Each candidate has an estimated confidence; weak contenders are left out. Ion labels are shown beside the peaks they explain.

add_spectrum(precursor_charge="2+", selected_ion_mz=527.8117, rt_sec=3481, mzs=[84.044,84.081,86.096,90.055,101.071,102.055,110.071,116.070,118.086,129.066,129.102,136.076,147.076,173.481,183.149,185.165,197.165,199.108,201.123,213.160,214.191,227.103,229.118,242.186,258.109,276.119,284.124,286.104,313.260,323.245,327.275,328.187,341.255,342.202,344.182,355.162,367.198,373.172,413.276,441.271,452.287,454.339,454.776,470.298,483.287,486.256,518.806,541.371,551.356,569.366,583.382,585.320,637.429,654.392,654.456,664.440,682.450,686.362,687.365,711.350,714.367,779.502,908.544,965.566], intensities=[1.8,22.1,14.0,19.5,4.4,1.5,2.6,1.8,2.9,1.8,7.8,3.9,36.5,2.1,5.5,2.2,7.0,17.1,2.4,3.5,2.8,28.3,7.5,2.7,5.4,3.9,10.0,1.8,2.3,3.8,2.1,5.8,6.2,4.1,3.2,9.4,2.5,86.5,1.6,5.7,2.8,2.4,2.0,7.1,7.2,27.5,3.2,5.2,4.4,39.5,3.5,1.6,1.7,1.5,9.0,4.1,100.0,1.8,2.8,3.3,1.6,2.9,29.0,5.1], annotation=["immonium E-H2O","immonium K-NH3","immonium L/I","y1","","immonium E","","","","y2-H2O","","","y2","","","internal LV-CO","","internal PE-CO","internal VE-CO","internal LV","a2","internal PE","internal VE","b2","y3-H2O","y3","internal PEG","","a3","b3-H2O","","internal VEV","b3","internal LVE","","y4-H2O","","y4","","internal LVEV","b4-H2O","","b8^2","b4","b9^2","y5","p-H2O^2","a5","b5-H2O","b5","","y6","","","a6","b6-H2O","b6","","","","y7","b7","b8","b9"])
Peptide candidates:
- KLVEVIPEGA - 99%
Modifications: none
Precursor error: +1.7 ppm
Bond coverage: 8 of 9
Protein's organism: Homo sapiens
Precursor neutral mass: 1053.609 Da
Stretches of unproven order: K1-L2

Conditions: The specimen is from Homo sapiens. Sample details: run type: fraction series; strain: SK-N-MC expressing HLA-A*02:01; material: cells; health: Ewing sarcoma; treatment: interferon gamma; dose: 100 IU/mL; time: 24 h; extract: HLA class I peptides (bb7.2 immunoprecipitation); fraction: 8. Protease digestion: not performed. Instrument: Orbitrap Fusion; fragmentation: HCD.